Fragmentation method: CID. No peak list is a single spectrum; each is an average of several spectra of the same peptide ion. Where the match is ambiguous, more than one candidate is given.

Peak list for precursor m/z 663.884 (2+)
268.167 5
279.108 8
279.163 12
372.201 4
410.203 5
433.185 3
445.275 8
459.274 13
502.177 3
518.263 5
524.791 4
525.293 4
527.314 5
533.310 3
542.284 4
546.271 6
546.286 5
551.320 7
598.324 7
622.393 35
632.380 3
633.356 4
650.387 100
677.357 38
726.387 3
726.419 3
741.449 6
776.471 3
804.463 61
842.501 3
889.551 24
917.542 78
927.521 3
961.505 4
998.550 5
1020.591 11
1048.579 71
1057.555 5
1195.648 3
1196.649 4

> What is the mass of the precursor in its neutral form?
1325.753 Da, the result of (m/z minus 1.00728) times 2.

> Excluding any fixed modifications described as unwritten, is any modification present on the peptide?
Modifications to report: none.

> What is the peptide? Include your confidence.
#1 RIPPSVPGIMFL (confidence 99%)

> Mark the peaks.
[(279.11, "int. MF"), (279.16, "y2"), (410.20, "y3"), (459.27, "b9^2"), (524.79, "b10^2"), (525.29, "b10^2 isotope"), (533.31, "b5-H2O"), (546.27, "int. PGIMF"), (551.32, "b5"), (598.32, "b11^2"), (622.39, "a6"), (632.38, "b6-H2O"), (633.36, "b6-NH3"), (650.39, "b6"), (677.36, "y6"), (776.47, "a8"), (804.46, "b8"), (889.55, "a9"), (917.54, "b9"), (1020.59, "a10"), (1048.58, "b10"), (1057.56, "y10"), (1195.65, "b11"), (1196.65, "b11 isotope")]

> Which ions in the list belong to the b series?
b5, b6, b8, b9, b10 and b11.

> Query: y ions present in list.
y2, y3, y6 and y10.

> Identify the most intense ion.
Ion: b6. m/z: 650.387. Corresponds to the first 6 residues (RIPPSV), charge 1+.

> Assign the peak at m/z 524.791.
m/z 524.791: b10^2, the first 10 residues (RIPPSVPGIM), charge 2+.